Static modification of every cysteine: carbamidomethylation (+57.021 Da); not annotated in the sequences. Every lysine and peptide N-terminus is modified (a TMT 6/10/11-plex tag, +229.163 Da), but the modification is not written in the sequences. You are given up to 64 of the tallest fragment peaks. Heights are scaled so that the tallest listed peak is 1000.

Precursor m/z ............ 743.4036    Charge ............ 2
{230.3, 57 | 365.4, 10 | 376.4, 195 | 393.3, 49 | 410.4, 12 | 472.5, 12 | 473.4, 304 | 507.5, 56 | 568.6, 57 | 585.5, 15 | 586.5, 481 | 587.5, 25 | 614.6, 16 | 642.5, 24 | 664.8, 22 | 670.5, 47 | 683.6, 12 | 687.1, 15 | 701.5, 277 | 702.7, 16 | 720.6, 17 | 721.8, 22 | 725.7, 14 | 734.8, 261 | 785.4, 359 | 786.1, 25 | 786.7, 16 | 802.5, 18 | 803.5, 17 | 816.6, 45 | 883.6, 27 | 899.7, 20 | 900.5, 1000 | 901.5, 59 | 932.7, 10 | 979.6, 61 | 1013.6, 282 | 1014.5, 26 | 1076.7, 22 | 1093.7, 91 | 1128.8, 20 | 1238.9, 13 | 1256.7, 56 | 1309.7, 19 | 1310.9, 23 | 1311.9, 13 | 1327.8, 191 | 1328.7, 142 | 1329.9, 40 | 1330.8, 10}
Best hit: YNYDDLPK (0.99)
PTMs: only the fixed ones | Theoretical neutral mass: 1484.7917 Da | Precursor error: +0.6 ppm | Matched intensity: 82% | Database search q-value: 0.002 | Precursor neutral mass: 1484.793 Da | Cleavage: one end was not made by the enzyme | Residues the ladder does not order: none
Ion assignments: [(365.4, "a1"), (376.4, "y1"), (393.3, "b1"), (473.4, "y2"), (507.5, "b2"), (568.6, "y3-H2O"), (586.5, "y3"), (587.5, "y3 M+1"), (642.5, "a3"), (670.5, "b3"), (701.5, "y4"), (702.7, "y4 M+1"), (734.8, "prec-H2O^2"), (785.4, "b4"), (816.6, "y5"), (883.6, "b5-NH3"), (900.5, "b5"), (901.5, "b5 M+1"), (979.6, "y6"), (1013.6, "b6"), (1014.5, "b6 M+1"), (1076.7, "y7-NH3"), (1093.7, "y7")]

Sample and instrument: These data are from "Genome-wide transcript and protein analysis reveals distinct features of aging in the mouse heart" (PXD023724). The sample was prepared from Mus musculus. The protease here was trypsin. Which instrument and fragmentation? Orbitrap Fusion and CID. MS2 resolution: low (0.5 m/z tolerance).